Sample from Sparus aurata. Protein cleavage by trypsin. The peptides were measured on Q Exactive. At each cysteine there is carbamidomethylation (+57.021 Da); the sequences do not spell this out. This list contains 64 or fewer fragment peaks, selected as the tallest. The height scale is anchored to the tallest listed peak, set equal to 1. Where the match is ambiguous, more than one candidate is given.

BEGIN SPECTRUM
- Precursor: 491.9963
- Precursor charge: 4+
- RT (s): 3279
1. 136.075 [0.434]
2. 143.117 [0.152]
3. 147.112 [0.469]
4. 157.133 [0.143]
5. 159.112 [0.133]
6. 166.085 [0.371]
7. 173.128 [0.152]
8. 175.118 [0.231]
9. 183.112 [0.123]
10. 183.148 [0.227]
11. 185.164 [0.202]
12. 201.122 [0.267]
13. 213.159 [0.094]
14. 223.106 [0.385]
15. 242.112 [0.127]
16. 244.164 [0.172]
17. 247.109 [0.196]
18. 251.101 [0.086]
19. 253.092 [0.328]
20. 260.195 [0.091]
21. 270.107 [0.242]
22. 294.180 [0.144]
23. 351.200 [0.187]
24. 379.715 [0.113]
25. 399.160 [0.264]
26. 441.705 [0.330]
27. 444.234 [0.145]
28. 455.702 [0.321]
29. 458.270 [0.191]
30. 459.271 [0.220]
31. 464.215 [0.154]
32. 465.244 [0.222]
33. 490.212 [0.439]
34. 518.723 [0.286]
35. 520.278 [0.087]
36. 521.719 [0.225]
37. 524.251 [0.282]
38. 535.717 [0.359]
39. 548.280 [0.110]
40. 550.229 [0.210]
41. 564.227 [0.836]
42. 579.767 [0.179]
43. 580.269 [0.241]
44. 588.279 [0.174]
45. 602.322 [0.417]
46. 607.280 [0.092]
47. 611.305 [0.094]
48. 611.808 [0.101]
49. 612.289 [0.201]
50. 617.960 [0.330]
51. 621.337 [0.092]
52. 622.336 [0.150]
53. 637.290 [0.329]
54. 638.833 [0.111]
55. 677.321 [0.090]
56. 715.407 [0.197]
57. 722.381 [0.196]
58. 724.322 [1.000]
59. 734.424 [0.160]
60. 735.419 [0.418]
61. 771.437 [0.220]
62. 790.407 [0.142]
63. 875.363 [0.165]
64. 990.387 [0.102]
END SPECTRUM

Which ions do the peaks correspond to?
immonium Y	136.075
y14^3+	617.960
y8^2+	524.251
y9-NH3^2+ isotope	580.269
y1	175.118
y9-NH3^2+	579.767
y9^2+	588.279
y7^2+	444.234
b6	790.407
y6^2+	379.715
b4	548.280

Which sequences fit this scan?
IYRDLEQCEEQIRGR (0.99)

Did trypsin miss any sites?
The missed-cleavage count is 2, with no cut after R3 and R13.